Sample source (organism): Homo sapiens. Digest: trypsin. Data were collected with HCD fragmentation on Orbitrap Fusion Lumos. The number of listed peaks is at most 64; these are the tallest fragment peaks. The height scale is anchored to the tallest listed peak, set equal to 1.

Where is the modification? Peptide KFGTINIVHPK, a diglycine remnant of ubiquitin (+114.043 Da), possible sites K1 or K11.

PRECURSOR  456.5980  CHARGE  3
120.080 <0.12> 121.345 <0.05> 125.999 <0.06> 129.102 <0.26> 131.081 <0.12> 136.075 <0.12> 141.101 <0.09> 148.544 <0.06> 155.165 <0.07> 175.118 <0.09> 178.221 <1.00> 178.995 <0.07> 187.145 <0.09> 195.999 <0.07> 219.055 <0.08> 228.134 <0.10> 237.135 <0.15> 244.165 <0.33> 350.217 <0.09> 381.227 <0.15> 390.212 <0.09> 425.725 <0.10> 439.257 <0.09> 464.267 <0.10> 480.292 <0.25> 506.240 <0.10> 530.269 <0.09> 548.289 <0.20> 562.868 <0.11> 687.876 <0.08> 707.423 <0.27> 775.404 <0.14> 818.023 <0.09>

Site: K1. Peptide: K[+114.0429]FGTINIVHPK. K1 fits y2 at 244.165, y4 at 480.292 and b4 at 548.289; the alternative, K11, fails to.

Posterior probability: 99%
Fragment annotation: {"y2": 244.17, "y6": 707.42, "y1-18": 129.10, "y4": 480.29, "b4": 548.29, "y3": 381.23, "b6": 775.40, "immonium F": 120.08, "int(IVH)": 350.22, "b2": 390.21, "b4-18": 530.27}